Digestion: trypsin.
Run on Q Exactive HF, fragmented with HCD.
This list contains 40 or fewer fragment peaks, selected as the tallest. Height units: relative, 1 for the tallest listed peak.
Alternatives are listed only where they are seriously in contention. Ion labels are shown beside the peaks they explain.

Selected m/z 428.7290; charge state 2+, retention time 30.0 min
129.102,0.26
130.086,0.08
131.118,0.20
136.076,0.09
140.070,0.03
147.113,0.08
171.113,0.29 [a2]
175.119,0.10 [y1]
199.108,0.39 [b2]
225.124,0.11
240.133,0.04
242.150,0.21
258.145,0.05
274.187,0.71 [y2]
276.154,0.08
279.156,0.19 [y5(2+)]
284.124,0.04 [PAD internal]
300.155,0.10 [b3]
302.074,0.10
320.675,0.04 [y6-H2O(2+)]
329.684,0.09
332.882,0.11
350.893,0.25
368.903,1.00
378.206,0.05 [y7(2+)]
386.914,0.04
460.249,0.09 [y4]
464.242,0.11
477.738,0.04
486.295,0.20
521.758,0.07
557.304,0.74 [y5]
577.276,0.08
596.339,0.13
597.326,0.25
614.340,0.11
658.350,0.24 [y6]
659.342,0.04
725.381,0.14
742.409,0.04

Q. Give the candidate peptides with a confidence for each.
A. TPTPADVR (confidence 99%)

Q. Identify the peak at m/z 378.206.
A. The ion at m/z 378.206 is y7(2+), corresponding to the last 7 residues (PTPADVR), charge 2+.

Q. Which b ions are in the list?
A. b2 and b3.

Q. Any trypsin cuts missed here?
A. No.